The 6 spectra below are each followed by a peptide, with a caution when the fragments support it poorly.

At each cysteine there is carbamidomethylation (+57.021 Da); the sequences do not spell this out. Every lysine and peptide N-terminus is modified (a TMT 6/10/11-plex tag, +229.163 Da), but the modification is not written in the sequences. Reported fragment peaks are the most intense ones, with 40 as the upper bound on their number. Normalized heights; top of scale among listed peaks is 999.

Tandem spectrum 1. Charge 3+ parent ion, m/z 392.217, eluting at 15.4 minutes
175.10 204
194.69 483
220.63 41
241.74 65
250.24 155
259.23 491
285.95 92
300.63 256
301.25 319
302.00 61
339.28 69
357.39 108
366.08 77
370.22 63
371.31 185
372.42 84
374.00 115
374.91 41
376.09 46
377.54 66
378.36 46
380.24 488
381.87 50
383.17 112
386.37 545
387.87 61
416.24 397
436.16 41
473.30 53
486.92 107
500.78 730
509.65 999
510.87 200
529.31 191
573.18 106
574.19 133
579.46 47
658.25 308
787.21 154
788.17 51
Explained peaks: 175.10 = y1 +R, 194.69 = y3(2+) +GR, 380.24 = y6(2+) +LEE, 416.24 = b2 +GE, 529.31 = b3 +L, 658.25 = b4 +E, 500.78 = b7(2+) +EGR, 370.22 = y3-H2O, 250.24 = y4-H2O(2+), 259.23 = a1 or y4(2+), 371.31 = y6-H2O(2+) or y3-NH3, 386.37 = precursor-H2O(3+)
Plausible peptides:
  GELEEGRR, medium, 75%

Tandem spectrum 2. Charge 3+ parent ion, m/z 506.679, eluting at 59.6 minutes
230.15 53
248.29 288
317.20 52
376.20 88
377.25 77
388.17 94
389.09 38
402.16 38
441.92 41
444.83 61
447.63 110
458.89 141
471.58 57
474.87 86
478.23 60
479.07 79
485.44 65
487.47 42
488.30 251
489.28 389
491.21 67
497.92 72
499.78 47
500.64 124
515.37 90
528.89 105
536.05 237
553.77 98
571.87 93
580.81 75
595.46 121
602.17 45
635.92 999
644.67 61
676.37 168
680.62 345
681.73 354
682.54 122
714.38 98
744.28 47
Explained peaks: none made
Plausible peptides: unidentified

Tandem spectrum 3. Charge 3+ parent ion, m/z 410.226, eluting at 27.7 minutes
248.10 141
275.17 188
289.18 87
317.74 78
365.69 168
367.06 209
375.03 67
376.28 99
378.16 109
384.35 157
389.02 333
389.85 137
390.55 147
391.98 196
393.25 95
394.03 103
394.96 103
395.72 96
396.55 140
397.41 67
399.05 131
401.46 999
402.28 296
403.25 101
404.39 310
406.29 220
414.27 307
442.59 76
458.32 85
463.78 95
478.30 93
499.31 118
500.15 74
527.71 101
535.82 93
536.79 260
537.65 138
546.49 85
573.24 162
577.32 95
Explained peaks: 393.25 = b1 +Y, 414.27 = b4(2+) +RYD, 442.59 = b5(2+) +G, 527.71 = b7(2+) +LG, 404.39 = precursor-H2O(3+)
Plausible peptides:
  YRYDGLGR, fairly high, 85%

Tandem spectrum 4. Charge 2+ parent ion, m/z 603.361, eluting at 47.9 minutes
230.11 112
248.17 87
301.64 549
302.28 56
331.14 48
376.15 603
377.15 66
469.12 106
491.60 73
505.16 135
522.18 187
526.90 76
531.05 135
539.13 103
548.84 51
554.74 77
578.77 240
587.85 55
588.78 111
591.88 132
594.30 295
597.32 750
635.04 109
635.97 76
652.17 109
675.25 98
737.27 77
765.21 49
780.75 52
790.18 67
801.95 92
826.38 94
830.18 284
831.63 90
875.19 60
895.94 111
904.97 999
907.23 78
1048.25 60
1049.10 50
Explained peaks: 376.15 = y1 +K, 675.25 = y4 +ALD, 875.19 = y6 +AE, 331.14 = b1 +T, 531.05 = b3 +AE, 830.18 = b6 +ALD, 594.30 = precursor-H2O(2+), 377.15 = y1 isotope
Plausible peptides:
  TAEALDK, very low, 30%

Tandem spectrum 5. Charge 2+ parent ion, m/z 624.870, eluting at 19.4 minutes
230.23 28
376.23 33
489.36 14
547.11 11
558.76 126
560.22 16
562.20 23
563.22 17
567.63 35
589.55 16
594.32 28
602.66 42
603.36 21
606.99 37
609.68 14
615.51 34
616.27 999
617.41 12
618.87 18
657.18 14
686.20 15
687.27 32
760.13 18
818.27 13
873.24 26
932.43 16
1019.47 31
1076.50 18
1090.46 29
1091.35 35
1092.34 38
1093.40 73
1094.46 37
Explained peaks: 376.23 = y1 +K, 489.36 = y2 +I, 603.36 = y3 +N, 873.24 = b6, 616.27 = precursor-H2O(2+)
Plausible peptides:
  SNSQNIK, medium, 65%

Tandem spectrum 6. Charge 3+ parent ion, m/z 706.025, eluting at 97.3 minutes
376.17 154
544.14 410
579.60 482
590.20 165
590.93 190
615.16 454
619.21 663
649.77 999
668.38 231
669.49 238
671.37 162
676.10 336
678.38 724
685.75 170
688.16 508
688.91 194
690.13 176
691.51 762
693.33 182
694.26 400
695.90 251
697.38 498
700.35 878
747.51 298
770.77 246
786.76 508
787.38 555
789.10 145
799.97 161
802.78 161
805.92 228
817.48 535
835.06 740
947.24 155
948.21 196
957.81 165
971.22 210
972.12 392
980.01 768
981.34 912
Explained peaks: none made
Plausible peptides: no reliable match

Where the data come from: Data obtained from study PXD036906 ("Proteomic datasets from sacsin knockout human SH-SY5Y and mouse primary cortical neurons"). Sample source (organism): Mus musculus. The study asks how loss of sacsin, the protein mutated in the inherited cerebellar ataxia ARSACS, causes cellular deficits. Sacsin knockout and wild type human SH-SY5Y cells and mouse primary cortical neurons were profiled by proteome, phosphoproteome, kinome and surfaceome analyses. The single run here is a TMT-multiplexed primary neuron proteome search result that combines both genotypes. Digestion of the proteins employed trypsin. The experiment used CID for fragmentation. Fragment tolerance: 0.5 m/z.